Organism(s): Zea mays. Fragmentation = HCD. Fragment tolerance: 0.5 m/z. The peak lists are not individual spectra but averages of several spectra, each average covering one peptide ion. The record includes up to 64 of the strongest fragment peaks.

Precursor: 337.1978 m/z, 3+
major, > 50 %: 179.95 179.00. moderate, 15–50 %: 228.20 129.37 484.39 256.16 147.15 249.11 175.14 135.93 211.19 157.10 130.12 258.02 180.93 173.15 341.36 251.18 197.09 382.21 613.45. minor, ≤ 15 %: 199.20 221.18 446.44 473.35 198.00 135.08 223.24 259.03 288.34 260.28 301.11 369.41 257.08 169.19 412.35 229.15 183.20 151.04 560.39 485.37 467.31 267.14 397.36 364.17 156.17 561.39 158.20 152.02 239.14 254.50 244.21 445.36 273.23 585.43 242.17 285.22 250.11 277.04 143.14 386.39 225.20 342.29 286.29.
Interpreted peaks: y1 = 147.15, a2 = 228.20, b2-NH3 = 239.14, b2 = 256.16, y2 = 260.28, a3 = 341.36, b3 = 369.41, y3 = 397.36, b4 = 484.39, b4 M+1 = 485.37, b5 = 613.45
Possible peptides:
1. RVIDEHLK 0.98
Modified residues: none | Molecular formula: C44H76N14O13 | Bond coverage: 6 of 7